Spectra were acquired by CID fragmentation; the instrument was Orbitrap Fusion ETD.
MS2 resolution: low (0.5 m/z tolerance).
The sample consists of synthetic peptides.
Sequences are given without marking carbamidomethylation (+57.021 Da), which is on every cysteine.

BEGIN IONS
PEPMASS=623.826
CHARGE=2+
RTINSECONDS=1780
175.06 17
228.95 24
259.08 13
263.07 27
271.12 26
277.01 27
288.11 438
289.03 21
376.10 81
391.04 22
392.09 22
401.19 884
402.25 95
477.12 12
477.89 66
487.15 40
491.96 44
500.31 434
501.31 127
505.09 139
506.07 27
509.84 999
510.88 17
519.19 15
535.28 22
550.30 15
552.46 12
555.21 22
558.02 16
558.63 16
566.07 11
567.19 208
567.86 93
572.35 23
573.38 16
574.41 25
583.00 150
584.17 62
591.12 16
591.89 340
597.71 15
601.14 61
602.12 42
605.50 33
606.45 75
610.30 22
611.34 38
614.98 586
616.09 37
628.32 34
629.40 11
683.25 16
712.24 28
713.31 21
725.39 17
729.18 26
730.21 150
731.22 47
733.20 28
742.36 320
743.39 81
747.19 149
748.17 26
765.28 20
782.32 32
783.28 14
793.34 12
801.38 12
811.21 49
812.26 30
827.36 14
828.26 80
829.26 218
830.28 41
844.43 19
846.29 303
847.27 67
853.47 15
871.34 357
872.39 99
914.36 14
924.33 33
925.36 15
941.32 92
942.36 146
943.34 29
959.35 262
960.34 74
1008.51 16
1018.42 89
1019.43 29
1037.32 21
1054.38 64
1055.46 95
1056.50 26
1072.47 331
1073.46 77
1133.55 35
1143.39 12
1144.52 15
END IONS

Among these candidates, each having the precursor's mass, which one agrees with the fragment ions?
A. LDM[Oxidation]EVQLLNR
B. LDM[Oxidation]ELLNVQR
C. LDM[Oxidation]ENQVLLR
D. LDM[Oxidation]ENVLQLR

(C)
Matched b and y ion counts: 13 for A, 14 for B, 18 for C and 14 for D.

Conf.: 99%
Fragment ions:
175.06 → y1
228.95 → b2
271.12 → y2-NH3
288.11 → y2
376.10 → b3
401.19 → y3
402.25 → y3+i
487.15 → b4-H2O
500.31 → y4
501.31 → y4+i
505.09 → b4
506.07 → b4+i
509.84 → y8²⁺
567.19 → y9²⁺
601.14 → b5-H2O
610.30 → y5-H2O
611.34 → y5-NH3
614.98 → parent-H2O²⁺
628.32 → y5
629.40 → y5+i
729.18 → b6-H2O
730.21 → b6-NH3
731.22 → b6-NH3+i
742.36 → y6
743.39 → y6+i
747.19 → b6
748.17 → b6+i
828.26 → b7-H2O
829.26 → b7-NH3
830.28 → b7-NH3+i
846.29 → b7
847.27 → b7+i
871.34 → y7
872.39 → y7+i
941.32 → b8-H2O
942.36 → b8-NH3
943.34 → b8-NH3+i
959.35 → b8
960.34 → b8+i
1018.42 → y8
1019.43 → y8+i
1054.38 → b9-H2O
1055.46 → b9-NH3
1056.50 → b9-NH3+i
1072.47 → b9
1073.46 → b9+i
1133.55 → y9